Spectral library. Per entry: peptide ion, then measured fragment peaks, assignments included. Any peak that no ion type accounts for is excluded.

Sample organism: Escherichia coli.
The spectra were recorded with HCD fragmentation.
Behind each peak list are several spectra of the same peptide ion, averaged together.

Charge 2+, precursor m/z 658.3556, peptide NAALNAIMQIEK
102.055 -> I=9 E immonium
129.102 -> I=30 y1-H2O
130.086 -> I=9 y1-NH3
147.113 -> I=18 y1
158.092 -> I=57 a2
186.088 -> I=100 b2
215.139 -> I=13 internal IE-CO
229.130 -> I=18 a3
240.098 -> I=13 b3-NH3
243.134 -> I=18 internal IE
257.125 -> I=86 b3
276.157 -> I=10 y2
389.240 -> I=13 y3
517.299 -> I=15 y4
538.262 -> I=8 b6-NH3
555.287 -> I=7 b6
648.339 -> I=38 y5
761.421 -> I=31 y6
832.459 -> I=30 y7
946.502 -> I=66 y8
1059.585 -> I=42 y9
1130.623 -> I=29 y10
Confidence: 99%

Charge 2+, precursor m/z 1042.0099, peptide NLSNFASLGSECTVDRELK
120.081 -> I=34 F immonium
129.102 -> I=23 y1-H2O
130.086 -> I=9 y1-NH3
147.113 -> I=12 y1
200.139 -> I=100 a2
202.082 -> I=40 internal SN
211.108 -> I=19 b2-NH3
228.134 -> I=74 b2
234.124 -> I=13 internal NF-CO
262.118 -> I=19 internal NF
297.155 -> I=32 b3-H2O
315.166 -> I=18 b3
333.156 -> I=10 internal NFA
349.150 -> I=30 internal SNF
411.199 -> I=12 b4-H2O
545.341 -> I=53 y4
576.278 -> I=17 b5
660.367 -> I=10 y5
963.493 -> I=19 y8
1092.533 -> I=9 y9
1179.567 -> I=16 y10
1218.574 -> I=9 y11-H2O
1236.588 -> I=66 y11
1349.672 -> I=22 y12
1436.704 -> I=36 y13
1507.740 -> I=23 y14
Confidence: 99%

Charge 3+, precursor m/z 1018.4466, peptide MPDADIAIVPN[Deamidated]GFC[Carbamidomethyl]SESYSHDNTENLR
229.118 -> I=15 internal DI
270.108 -> I=14 internal PN[Deamidated]G
284.124 -> I=37 internal PDA
344.127 -> I=21 b3
399.151 -> I=100 internal PDAD
402.245 -> I=19 y3
512.238 -> I=19 internal PDADI
530.190 -> I=43 b5
583.272 -> I=30 internal PDADIA
615.280 -> I=17 a6
643.277 -> I=13 b6
714.310 -> I=17 b7
746.378 -> I=43 y6
861.405 -> I=25 y7
958.397 -> I=35 y16²⁺
998.467 -> I=21 y8
1015.911 -> I=18 y17²⁺
1055.426 -> I=13 y18-H2O²⁺
1055.927 -> I=21 y18-NH3²⁺
1064.436 -> I=75 y18²⁺
1085.495 -> I=33 y9
1248.559 -> I=18 y10
1335.594 -> I=26 y11
1551.667 -> I=15 y13
2127.866 -> I=14 y18
Confidence: 99%